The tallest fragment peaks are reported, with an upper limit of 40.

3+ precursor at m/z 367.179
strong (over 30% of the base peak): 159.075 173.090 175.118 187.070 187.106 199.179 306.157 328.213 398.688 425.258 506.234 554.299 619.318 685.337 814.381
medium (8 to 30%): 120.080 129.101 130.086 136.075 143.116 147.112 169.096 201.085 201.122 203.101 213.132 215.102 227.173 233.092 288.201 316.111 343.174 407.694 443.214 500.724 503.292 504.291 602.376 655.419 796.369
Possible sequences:
* VDAEMEHLR (prob. 99%)
Mods: none
Calculated monoisotopic mass: 1098.5128 Da
Bond coverage: 8 of 8
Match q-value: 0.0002
Neutral mass: 1098.515 Da
Order taken from the database: none
Fragment annotation:
mz,ion
159.075,int(DA-CO)
173.090,int(AE-CO)
175.118,y1
187.070,int(DA)
187.106,a2
201.085,int(AE)
213.132,y3^2+
215.102,b2
288.201,y2
316.111,int(DAE)
343.174,y5^2+
398.688,y6-H2O^2+
407.694,y6^2+
425.258,y3
443.214,y7^2+
500.724,y8^2+
554.299,y4
685.337,y5
796.369,y6-H2O
814.381,y6

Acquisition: Protein digestion was performed with trypsin. Instrument = Orbitrap Exploris 480; fragmentation = HCD.